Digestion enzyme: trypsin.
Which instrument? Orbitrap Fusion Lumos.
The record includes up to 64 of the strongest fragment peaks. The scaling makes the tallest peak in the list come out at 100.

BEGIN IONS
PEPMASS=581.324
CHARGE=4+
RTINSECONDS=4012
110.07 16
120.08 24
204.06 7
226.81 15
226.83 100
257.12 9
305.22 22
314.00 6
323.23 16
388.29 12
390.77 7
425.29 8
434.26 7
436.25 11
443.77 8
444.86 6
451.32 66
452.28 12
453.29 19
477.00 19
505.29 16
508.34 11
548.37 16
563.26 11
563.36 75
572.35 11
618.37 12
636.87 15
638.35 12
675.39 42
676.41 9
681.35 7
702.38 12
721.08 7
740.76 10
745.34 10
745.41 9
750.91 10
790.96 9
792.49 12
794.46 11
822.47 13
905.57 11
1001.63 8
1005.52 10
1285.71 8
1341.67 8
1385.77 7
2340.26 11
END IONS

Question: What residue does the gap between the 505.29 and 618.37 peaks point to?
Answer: The residue mass of leucine or isoleucine (L/I) is 113.08, which matches the gap of 113.08.

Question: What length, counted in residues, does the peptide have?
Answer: 12 amino acid residues.

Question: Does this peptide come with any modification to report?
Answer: Yes, it carries a TMTpro tag on the N-terminus, carbamidomethylation on C8, a TMTpro tag on K10 and a TMTpro tag on K12.

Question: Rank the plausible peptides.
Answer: (+304.21)-EALGFPMC(+57.02)NK(+304.21)DK(+304.21)
Confidence: 99%

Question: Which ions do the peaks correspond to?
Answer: y1 (451.32), y5(2+) (636.87), y6(2+) (702.38), y7(2+) (750.91), b1 (434.26), b2 (505.29), b3 (618.37), b4 (675.39), b5 (822.47), y6-18 (1385.77), immonium F (120.08), cleaved tag (305.22)

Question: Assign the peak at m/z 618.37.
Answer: m/z 618.37 represents b3, namely the first 3 residues (EAL), charge 1+.